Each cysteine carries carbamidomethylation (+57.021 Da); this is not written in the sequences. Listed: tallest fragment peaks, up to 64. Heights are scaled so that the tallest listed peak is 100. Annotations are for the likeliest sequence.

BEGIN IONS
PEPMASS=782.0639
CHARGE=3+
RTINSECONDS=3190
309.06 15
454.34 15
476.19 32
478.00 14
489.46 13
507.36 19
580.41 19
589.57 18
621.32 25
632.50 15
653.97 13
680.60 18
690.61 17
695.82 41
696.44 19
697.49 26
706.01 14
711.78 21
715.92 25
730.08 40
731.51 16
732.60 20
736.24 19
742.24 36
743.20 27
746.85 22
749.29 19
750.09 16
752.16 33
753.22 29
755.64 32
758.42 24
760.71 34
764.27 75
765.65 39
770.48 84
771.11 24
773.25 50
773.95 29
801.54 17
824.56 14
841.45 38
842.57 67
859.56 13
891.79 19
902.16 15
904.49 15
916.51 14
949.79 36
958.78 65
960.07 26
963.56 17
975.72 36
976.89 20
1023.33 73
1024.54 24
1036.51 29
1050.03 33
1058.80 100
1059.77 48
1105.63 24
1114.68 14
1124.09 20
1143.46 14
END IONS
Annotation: 489.46 is y5 | 859.56 is y8 | 760.71 is y13++ | 842.57 is y14++ | 958.78 is y16++ | 1023.33 is y17++ | 1058.80 is y18++ | 749.29 is y19+++
Sequence: VEAETMYQIKYEELQTLAGK
Confidence: firm
Mods: none
Chemical formula: C104H166N24O35S
Calculated monoisotopic mass: 2343.1668 Da
Precursor mass error: +1.3 ppm
Bonds covered: 8 of 19
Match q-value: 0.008
Source protein: Keratin, type II cytoskeletal 8 (KRT8, A0A8C0TLW9)
Stretches of unproven order: T5-M6, Q8-E12, E13-Q15, T16-K20

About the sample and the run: Material from Canis lupus familiaris was analysed. The protease used was trypsin. Fragmentation by CID; spectra measured on LTQ Orbitrap Elite. Fragment tolerance: 0.5 m/z.